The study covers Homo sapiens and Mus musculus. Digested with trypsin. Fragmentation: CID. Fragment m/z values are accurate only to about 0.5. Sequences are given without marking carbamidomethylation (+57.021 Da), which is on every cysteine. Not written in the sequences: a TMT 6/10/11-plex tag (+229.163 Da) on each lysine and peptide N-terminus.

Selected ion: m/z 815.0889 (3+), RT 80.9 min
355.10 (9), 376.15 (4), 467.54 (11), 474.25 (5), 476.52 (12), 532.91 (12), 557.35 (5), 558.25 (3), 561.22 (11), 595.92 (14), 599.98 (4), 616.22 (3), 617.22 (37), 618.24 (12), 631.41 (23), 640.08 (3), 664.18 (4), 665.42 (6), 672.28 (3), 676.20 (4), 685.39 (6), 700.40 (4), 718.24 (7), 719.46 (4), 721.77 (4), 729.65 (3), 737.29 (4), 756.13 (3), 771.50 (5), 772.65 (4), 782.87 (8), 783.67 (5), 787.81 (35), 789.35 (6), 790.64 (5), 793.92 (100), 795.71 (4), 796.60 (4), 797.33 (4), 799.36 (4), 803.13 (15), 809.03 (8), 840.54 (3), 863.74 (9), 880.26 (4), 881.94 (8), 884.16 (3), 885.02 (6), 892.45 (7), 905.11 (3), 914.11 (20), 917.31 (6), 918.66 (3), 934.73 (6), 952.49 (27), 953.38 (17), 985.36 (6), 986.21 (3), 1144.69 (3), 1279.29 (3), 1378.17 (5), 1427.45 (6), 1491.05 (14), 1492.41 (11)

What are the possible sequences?
EDSDIQM(+15.99)GSAVLPHTPGSK (confident)

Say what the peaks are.
376.15 [y_1] | 617.22 [y_4] | 952.49 [y_7] | 474.25 [b_2] | 561.22 [b_3] | 676.20 [b_4] | 789.35 [b_5] | 917.31 [b_6] | 532.91 [b_7^2] | 863.74 [b_14^2] | 914.11 [b_15^2] | 700.40 [y_5-H2O] | 595.92 [b_9-H2O^2] | 631.41 [b_10-H2O^2] | 737.29 [b_12-H2O^2] | 953.38 [y_7 M+1]

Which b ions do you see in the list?
b2, b3, b4, b5, b6, b7, b14 and b15.

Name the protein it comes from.
Receptor-type tyrosine-protein phosphatase zeta (Ptprz1, B9EKR1, Mus musculus), residues 1517 to 1535.

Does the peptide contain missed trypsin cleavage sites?
Count: 0.

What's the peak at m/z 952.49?
At m/z 952.49: y_7, corresponding to the last 7 residues (PHTPGSK), charge 1+.